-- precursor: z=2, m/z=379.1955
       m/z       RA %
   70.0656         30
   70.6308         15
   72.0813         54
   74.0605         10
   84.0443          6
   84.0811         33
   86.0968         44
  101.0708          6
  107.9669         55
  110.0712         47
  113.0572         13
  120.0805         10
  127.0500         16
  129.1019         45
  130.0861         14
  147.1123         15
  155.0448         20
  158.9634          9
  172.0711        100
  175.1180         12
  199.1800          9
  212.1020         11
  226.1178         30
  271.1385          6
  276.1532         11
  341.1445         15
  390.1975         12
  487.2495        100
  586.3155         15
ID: GNVPNEK - 0.99
Elemental formula: C31H52N10O12; Error: -0.2 ppm; Share of listed intensity explained: 64%; Organism: Homo sapiens
Peaks accounted for:
mz,ion
70.0656,immonium P
72.0813,immonium V
84.0443,immonium E-H2O
84.0811,immonium K-NH3
129.1019,y1-H2O
130.0861,y1-NH3
147.1123,y1
155.0448,b2-NH3
172.0711,b2
212.1020,internal-PN
271.1385,b3
276.1532,y2
341.1445,internal-PNE
390.1975,y3
487.2495,y4
586.3155,y5

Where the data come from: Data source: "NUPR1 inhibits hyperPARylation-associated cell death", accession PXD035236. Sample: Homo sapiens. Conditions of this sample: strain: MiaPaCa-2; material: cell lysate immunoprecipitate; genotype: GFP-NUPR1 overexpression; treatment: control (complete DMEM); time: 24 h; extract: anti-GFP immunoprecipitation (GFP-Trap). The digesting enzyme was trypsin. Acquisition: HCD on Q Exactive Plus.